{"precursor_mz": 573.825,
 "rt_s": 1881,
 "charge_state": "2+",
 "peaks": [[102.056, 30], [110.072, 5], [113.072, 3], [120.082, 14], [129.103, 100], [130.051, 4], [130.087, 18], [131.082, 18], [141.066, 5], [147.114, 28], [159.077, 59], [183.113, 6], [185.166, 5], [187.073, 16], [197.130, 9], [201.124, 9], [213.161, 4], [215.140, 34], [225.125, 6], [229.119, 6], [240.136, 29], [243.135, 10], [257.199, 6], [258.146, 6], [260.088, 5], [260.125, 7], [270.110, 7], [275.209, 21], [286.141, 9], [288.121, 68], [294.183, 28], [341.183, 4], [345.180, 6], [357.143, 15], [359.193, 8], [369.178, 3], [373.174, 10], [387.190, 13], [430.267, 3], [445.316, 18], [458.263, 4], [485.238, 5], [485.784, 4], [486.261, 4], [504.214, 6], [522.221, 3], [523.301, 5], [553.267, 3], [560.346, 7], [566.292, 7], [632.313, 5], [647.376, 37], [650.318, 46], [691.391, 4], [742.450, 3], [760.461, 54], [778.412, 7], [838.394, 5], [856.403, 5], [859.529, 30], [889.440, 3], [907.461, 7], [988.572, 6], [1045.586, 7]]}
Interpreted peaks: 147.114 is y1 +K | 275.209 is y2 +K | 445.316 is y4 +GI | 560.346 is y5 +D | 647.376 is y6 +S | 760.461 is y7 +L | 859.529 is y8 +V | 430.267 is y8++ | 988.572 is y9 +E | 1045.586 is y10 +G | 523.301 is y10++ | 159.077 is b2 +TG | 288.121 is b3 +E | 387.190 is b4 +V | 129.103 is y1-H2O | 130.087 is y1-NH3 | 257.199 is y2-H2O | 742.450 is y7-H2O | 485.784 is y9-H2O++ | 141.066 is b2-H2O | 270.110 is b3-H2O | 369.178 is b4-H2O | 131.082 is a2 | 260.125 is a3 | 359.193 is a4 | 183.113 is internal LS-H2O | 185.166 is internal VL-CO | 187.073 is internal GE | 201.124 is internal LS | 213.161 is internal VL | 229.119 is internal EV | 260.088 is internal SDG | 286.141 is internal GEV | 373.174 is internal LSDG | 102.056 is immonium E
Proposed peptide: TGEVLSDGIKK 0.99
PTMs: none
Elemental formula: C49H87N13O18
Bond coverage: 9 of 10
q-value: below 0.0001
Organism: Candida albicans
Observed mass: 1145.635 Da

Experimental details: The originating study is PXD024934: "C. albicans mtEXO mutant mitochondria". Material from Candida albicans was analysed. Sample conditions: material: isolated mitochondria; extract: FASP trypsin digest. Peptides were generated by digestion with trypsin. Fragmentation: HCD; instrument: LTQ Orbitrap Elite.